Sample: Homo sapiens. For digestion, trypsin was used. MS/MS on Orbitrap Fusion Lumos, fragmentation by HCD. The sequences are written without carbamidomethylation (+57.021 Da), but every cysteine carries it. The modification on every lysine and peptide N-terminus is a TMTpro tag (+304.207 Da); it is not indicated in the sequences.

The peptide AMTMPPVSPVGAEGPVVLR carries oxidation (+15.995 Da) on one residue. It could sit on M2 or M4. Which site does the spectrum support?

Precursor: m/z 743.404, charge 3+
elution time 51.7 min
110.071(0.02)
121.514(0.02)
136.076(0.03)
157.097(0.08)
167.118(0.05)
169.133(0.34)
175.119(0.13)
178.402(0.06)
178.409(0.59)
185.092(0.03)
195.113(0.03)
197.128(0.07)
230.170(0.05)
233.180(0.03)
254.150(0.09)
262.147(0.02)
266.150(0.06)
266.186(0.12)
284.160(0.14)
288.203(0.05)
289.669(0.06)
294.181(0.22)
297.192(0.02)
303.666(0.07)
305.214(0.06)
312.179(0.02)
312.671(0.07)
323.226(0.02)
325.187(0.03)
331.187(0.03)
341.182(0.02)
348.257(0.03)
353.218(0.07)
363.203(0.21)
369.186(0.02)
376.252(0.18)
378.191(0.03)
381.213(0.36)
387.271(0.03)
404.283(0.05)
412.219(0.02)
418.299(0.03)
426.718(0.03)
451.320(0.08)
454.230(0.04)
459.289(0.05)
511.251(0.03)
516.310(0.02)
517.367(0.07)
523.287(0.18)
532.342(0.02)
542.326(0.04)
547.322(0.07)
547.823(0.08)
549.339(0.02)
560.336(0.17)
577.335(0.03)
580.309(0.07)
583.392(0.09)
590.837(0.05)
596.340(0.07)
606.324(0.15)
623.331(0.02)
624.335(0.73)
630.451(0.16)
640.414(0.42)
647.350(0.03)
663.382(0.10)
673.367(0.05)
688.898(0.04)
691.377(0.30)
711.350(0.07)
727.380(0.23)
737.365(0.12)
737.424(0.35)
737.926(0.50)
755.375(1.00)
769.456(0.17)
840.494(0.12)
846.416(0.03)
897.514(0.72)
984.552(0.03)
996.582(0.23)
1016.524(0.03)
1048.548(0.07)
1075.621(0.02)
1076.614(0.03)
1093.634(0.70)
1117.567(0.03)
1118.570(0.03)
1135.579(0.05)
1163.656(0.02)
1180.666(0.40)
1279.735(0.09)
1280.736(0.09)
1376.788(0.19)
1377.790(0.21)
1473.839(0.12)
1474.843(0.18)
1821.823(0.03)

There is a fit between b2 at 523.287 and b3 at 624.335 and M2, and none between b2 at 523.287 and b3 at 624.335 and M4. The modification resides on M2; written in full, AM[+15.9949]TMPPVSPVGAEGPVVLR.

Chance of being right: 90%
Marked peaks: 175.119: y1; 288.203: y2; 387.271: y3; 583.392: y5; 640.414: y6; 769.456: y7; 840.494: y8; 897.514: y9; 996.582: y10; 1093.634: y11; 547.322: y11++; 1180.666: y12; 590.837: y12++; 1279.735: y13; 1376.788: y14; 688.898: y14++; 1473.839: y15; 737.424: y15++; 376.252: b1; 523.287: b2; 624.335: b3; 755.375: b4; 1048.548: b7; 1135.579: b8; 1075.621: y11-H2O; 1076.614: y11-NH3; 459.289: b2-CH4SO; 560.336: b3-CH4SO; 606.324: b3-H2O; 691.377: b4-CH4SO; 737.365: b4-H2O; 984.552: b7-CH4SO; 1117.567: b8-H2O; 348.257: a1; 596.340: a3; 727.380: a4; 157.097: int(VG); 167.118: int(PP-CO); 169.133: int(PV-CO); 185.092: int(SP); 195.113: int(PP); 197.128: int(PV); 254.150: int(PVG); 266.150: int(PVS-H2O); 284.160: int(PVS); 294.181: int(PPV); 325.187: int(PVGA); 341.182: int(SPVG); 353.218: int(GPVV); 381.213: int(PPVS); 454.230: int(PVGAE); 511.251: int(PVGAEG); 577.335: int(PPVSPV); 305.214: intact tag; 547.823: y11++ isotope; 737.926: y15++ isotope; 1118.570: b8-H2O isotope; 1280.736: y13 isotope; 1377.790: y14 isotope; 1474.843: y15 isotope